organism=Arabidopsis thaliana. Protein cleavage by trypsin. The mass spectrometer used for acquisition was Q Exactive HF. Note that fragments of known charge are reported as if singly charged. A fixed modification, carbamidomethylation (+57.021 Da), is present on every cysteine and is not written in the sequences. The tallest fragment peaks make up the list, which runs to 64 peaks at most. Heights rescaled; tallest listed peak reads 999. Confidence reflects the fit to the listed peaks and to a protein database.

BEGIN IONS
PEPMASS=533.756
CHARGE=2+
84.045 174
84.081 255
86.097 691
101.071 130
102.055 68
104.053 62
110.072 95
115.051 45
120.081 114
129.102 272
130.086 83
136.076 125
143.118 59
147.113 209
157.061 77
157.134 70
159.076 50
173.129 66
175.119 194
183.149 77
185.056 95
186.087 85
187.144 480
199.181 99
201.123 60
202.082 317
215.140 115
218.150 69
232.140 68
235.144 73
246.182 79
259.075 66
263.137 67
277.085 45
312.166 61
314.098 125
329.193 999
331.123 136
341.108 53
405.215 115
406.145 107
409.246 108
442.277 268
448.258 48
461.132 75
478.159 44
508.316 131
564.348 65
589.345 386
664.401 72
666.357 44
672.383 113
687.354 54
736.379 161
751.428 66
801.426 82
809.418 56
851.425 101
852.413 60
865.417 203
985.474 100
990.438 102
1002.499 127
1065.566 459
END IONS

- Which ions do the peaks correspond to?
  175.12 = y1 +R; 232.14 = y2 +G; 329.19 = y3 +P; 442.28 = y4 +L; 589.35 = y5 +F; 736.38 = y6 +M(ox); 865.42 = y7 +E; 202.08 = b2 +SN; 331.12 = b3 +E; 478.16 = b4 +M(ox); 312.17 = y3-NH3; 672.38 = y6-CH4SO; 801.43 = y7-CH4SO; 185.06 = b2-NH3; 314.10 = b3-NH3; 461.13 = b4-NH3; 259.08 = int EM(ox)-H2O; 277.09 = int EM(ox); 84.05 = immonium E-H2O; 86.10 = immonium L/I; 102.06 = immonium E; 104.05 = immonium M; 120.08 = immonium F

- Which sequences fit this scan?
  SNEM(ox)FLPGR [very strong, 99%]

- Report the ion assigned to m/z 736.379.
  m/z 736.379 = y6; the last 6 residues (MFLPGR), charge 1+.

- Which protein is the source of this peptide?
  Suppressor of mec-8 and unc-52 protein homolog 2 (SMU2, O48713), residues 149 to 157; it is shared, with other genes numbering 2.

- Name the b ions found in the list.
  b2, b3 and b4.

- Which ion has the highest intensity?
  m/z 329.193 is labelled y3, which refers to the last 3 residues (PGR), charge 1+.